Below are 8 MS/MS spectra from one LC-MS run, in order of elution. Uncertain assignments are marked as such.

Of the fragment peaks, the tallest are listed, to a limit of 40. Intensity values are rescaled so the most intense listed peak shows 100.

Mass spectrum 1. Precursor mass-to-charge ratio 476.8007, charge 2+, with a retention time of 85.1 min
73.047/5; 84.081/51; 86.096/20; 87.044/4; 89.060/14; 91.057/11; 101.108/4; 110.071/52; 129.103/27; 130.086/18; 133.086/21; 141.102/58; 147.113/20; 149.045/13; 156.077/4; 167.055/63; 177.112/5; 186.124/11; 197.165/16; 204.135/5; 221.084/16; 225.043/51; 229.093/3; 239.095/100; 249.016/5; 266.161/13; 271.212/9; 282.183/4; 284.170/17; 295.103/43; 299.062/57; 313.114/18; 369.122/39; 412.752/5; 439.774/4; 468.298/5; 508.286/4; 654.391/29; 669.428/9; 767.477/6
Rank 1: [Carbamidomethyl]-KITGVLHK
Match confidence: 50%
Alternative assignments: K[Carbamidomethyl]ITGVLHK, 40%
The site of the modification is ambiguous.
Protein: Protein RecA (recA, P42445)
Interpreted peaks under the best match: 84.08 is imm. K-NH3, 86.10 is imm. L/I, 101.11 is imm. K, 110.07 is imm. H, 129.10 is y1-H2O, 130.09 is y1-NH3, 147.11 is y1, 186.12 is b1, 266.16 is y2-H2O, 271.21 is a2, 282.18 is b2-NH3, 284.17 is y2, 654.39 is y6, 669.43 is b6, 767.48 is y7

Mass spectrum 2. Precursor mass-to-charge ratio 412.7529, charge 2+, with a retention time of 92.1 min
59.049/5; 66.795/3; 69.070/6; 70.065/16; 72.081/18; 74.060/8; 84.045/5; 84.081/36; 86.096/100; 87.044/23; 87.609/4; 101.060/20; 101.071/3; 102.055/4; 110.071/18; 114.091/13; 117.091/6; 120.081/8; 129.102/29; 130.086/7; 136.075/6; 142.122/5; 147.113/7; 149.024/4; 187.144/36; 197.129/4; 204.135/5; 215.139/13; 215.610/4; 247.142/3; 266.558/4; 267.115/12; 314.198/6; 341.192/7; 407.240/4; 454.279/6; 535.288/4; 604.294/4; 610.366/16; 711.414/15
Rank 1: ITGVLH[Carbamidomethyl]K
Match confidence: 75%
Interpreted peaks: 72.08 is imm. V, 74.06 is imm. T, 84.08 is imm. K-NH3, 86.10 is imm. L/I, 110.07 is imm. H, 129.10 is y1-H2O, 130.09 is y1-NH3, 147.11 is y1, 187.14 is a2, 197.13 is b2-H2O, 215.14 is b2, 341.19 is y2, 407.24 is int VLH[Carbamidomethyl], 454.28 is y3, 610.37 is y5, 711.41 is y6

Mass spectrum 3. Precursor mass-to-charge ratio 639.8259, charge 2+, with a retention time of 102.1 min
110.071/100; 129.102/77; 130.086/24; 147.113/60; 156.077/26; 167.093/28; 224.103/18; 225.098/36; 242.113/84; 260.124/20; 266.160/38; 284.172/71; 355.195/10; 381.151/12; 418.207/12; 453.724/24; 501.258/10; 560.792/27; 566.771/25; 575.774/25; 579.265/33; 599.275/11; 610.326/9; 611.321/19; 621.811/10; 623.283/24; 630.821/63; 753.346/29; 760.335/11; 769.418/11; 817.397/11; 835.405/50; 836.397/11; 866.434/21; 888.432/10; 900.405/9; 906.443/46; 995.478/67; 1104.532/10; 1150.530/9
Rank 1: GTTIAH[Carbamidomethyl]DIEHK
Match confidence: 65%
Alternative assignments: GTTIAHD[Carbamidomethyl]IEHK, 10%
The site of the modification is ambiguous.
Interpreted peaks under the best match: 110.07 is imm. H, 129.10 is y1-H2O, 130.09 is y1-NH3, 147.11 is y1, 242.11 is b3-H2O, 260.12 is b3, 266.16 is y2-H2O, 284.17 is y2, 355.20 is b4-H2O, 381.15 is int AH[Carbamidomethyl]D, 418.21 is y6++, 453.72 is y7++, 501.26 is y8-H2O++, 560.79 is y9++, 566.77 is b10++, 630.82 is precursor-H2O++, 753.35 is b7, 817.40 is y6-H2O, 835.41 is y6, 866.43 is b8, 888.43 is y7-H2O, 906.44 is y7, 995.48 is b9

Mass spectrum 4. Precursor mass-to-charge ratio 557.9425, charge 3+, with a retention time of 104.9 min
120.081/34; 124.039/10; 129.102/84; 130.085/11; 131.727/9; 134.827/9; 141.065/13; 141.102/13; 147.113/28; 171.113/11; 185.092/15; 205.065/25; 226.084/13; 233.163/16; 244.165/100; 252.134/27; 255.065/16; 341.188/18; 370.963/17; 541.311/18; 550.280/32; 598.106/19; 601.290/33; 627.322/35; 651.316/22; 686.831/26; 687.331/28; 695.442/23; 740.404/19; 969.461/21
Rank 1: LGEAMANK[Carbamidomethyl]NNAEQPK
Match confidence: 20%
Alternative assignments: LGEAMANKNNAE[Carbamidomethyl]QPK, 15%
The site of the modification is ambiguous.
Interpreted peaks under the best match: 129.10 is y1-H2O, 130.09 is y1-NH3, 147.11 is y1, 171.11 is b2, 244.17 is y2, 550.28 is y9++, 651.32 is y11++, 686.83 is y12++, 687.33 is y12++ 13C

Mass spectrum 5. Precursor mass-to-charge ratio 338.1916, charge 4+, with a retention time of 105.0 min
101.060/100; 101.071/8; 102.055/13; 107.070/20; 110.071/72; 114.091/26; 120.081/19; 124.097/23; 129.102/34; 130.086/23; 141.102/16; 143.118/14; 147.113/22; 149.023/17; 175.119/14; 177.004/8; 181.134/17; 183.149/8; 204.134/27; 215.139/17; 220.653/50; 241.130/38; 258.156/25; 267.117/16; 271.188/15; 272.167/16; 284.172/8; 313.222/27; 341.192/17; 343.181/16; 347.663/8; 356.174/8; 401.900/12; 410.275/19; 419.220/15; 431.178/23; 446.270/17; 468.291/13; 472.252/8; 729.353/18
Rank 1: TRPLSAH[Carbamidomethyl]FVHK
Match confidence: 25%
Alternative assignments: TRPLSAHFVH[Carbamidomethyl]K, 15%
The site of the modification is ambiguous.
Interpreted peaks under the best match: 110.07 is imm. H, 120.08 is imm. F, 129.10 is y1-H2O, 130.09 is y1-NH3, 147.11 is y1, 241.13 is b2-NH3, 258.16 is b2, 284.17 is y2, 468.29 is b4

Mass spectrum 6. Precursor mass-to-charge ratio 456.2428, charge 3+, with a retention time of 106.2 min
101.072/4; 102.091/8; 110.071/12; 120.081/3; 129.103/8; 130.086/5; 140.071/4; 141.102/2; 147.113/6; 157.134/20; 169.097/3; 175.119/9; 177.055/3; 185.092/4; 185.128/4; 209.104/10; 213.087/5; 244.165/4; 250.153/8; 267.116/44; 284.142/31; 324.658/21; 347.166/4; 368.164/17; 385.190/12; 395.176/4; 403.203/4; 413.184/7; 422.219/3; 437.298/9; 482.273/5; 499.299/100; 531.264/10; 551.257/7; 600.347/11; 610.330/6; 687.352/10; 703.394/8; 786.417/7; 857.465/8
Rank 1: ALTSHAVGVQNNR
Match confidence: 85%
Modified residues: none
Bonds covered: 7 of 12
Protein: Flagellin B (flaB, Q07911)
Order taken from the database: A1-L2, T3-H5, G8-V9
Interpreted peaks: 101.07 is imm. Q, 110.07 is imm. H, 157.13 is a2, 175.12 is y1, 185.13 is b2, 403.20 is y3, 531.26 is y4, 687.35 is y6, 786.42 is y7, 857.47 is y8

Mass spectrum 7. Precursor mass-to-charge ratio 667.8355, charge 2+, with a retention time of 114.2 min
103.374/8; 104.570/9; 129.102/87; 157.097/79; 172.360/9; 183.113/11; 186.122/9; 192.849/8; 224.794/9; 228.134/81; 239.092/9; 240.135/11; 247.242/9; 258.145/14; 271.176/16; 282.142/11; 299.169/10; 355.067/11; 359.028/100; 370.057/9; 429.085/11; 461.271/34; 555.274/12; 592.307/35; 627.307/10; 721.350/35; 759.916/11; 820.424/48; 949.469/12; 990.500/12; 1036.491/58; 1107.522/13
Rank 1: VGAASEVEMK[Carbamidomethyl]EK
Match confidence: 70%
Interpreted peaks: 129.10 is a2, 157.10 is b2, 228.13 is b3, 258.15 is y2-H2O, 271.18 is a4, 299.17 is b4, 461.27 is y3, 592.31 is y4, 721.35 is y5, 820.42 is y6, 949.47 is y7, 1036.49 is y8, 1107.52 is y9

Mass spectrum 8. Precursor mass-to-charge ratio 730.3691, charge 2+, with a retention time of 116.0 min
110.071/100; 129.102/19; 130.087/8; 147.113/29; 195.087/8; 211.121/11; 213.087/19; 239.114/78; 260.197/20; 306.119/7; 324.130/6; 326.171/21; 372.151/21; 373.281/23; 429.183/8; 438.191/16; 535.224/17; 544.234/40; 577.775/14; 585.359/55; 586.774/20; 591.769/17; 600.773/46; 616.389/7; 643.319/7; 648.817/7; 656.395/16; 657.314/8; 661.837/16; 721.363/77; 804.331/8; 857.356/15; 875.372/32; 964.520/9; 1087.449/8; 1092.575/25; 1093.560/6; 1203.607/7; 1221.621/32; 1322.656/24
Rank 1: HTEGAGGGHAPDIIK
Match confidence: 99%
Modified residues: none
Bonds covered: 9 of 14
Protein: Urease subunit beta (ureB, P69996)
Order taken from the database: G4-A5, G6-H9, P11-D12
Interpreted peaks: 110.07 is imm. H, 129.10 is y1-H2O, 130.09 is y1-NH3, 147.11 is y1, 195.09 is int GH, 211.12 is a2, 213.09 is int PD, 239.11 is b2, 260.20 is y2, 326.17 is int PDI, 373.28 is y3, 429.18 is b10-H2O++, 438.19 is b10++, 535.22 is b6-H2O, 544.23 is b12++, 585.36 is y5, 591.77 is b13-H2O++, 600.77 is b13++, 656.40 is y6, 657.31 is b14++, 661.84 is y14++, 721.36 is precursor-H2O++, 804.33 is b9, 857.36 is b10-H2O, 875.37 is b10, 964.52 is y10, 1087.45 is b12, 1092.58 is y12, 1203.61 is y13-H2O, 1221.62 is y13, 1322.66 is y14

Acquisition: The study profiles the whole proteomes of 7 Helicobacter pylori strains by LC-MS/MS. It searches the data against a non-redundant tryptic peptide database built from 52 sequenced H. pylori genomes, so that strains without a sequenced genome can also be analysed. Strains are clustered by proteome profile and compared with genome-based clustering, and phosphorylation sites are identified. The sample: organism: Helicobacter pylori. Proteins were cut into peptides with trypsin.